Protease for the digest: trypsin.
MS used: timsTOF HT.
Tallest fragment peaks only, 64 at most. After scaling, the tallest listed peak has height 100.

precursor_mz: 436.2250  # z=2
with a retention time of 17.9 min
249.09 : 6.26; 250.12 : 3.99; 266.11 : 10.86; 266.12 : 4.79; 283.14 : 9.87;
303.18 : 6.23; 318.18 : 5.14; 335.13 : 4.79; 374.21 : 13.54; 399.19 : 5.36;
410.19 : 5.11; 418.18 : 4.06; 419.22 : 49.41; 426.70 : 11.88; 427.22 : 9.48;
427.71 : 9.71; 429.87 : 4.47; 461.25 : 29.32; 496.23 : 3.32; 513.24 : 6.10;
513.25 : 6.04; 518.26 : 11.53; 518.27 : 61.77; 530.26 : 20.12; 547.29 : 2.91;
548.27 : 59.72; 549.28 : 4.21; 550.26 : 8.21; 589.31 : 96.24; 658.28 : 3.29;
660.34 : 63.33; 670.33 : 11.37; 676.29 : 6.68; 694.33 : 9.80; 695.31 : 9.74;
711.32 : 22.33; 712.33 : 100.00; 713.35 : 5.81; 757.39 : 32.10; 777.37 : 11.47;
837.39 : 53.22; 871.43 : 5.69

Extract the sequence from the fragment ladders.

A precursor at m/z 436.2250 with charge 2+ means a neutral mass of 870.435 Da.

For the y series, read from the C-terminus and start from water plus a proton (19.018):
y 303.18: +284.16 = a gap that fits Q + R (order open)
y 374.21: +71.03 = A
y 461.25: +87.04 = S
y 518.27: +57.02 = G
y 589.31: +71.04 = A
y 660.34: +71.03 = A
y 757.39: +97.05 = P
Subtract the last y ion from the whole peptide (MH+): 114.05 = N

That gives NPAAGSA[284.16]; these steps do not settle the rest.

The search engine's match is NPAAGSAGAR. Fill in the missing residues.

284.16: GAR, 284.160 by calculation
The peptide's calculated mass is 870.431 Da.

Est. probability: 0.99
Explained peaks:
y3 +GAR: 303.18
y4 +A: 374.21
y5 +S: 461.25
y6 +G: 518.27
y7 +A: 589.31
y8 +A: 660.34
y9 +P: 757.39
b3 +NPA: 283.14
b3-NH3: 266.11
prec-H2O^2+: 427.22
prec-NH3^2+: 427.71